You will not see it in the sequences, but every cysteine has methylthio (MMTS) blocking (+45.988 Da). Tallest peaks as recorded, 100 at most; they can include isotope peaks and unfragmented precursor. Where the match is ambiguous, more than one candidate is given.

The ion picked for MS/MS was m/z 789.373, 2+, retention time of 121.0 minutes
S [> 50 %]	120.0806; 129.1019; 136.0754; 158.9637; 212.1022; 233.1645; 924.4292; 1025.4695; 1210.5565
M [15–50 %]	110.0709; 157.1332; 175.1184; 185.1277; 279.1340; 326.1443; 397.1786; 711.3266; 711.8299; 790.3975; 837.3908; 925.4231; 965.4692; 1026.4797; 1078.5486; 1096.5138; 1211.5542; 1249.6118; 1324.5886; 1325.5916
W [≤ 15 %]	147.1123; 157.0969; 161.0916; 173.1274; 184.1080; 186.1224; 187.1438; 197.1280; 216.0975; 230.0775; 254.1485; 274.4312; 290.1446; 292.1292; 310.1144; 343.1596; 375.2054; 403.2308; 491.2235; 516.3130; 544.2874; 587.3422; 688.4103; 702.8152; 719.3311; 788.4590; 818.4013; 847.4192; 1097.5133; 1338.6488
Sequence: GVPNNATSCTALLDR
Confidence: 99%
Molecular formula: C63H108N20O23S2
Calculated monoisotopic mass: 1576.7338 Da
Matched intensity: 60%
Cleavages seen: 12 of 14
Source protein: Protein HIR2 (HIR2, P32480)
Neutral mass: 1576.731 Da
Annotation: 129.1019 a2; 157.0969 b2; 157.1332 internal AL-28; 175.1184 y1; 184.1080 internal PN-28; 185.1277 internal AL; 197.1280 internal VP; 212.1022 internal PN; 254.1485 b3; 290.1446 y2; 326.1443 internal PNN; 397.1786 internal PNNA; 403.2308 y3; 516.3130 y4; 587.3422 y5; 702.8152 y13-17(2+); 711.3266 y13(2+); 711.8299 y13(2+)+i; 837.3908 y7; 924.4292 y8; 1025.4695 y9; 1026.4797 y9+i; 1096.5138 y10; 1097.5133 y10+i; 1210.5565 y11; 1211.5542 y11+i; 1324.5886 y12; 1325.5916 y12+i

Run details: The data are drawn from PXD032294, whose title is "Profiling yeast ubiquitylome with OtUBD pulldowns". The sample comes from Saccharomyces cerevisiae. The study tests an affinity resin built from a high-affinity ubiquitin-binding domain (OtUBD) for enriching ubiquitylated proteins from budding yeast lysates. One experiment compares OtUBD resin with a control resin under native and denaturing lysis. A second compares OtUBD-enriched ubiquitylomes of wild-type yeast with E3 ligase deletion strains (bre1Δ, pib1Δ) by label-free quantitation. Digestion protease: trypsin. Instrument = Q Exactive.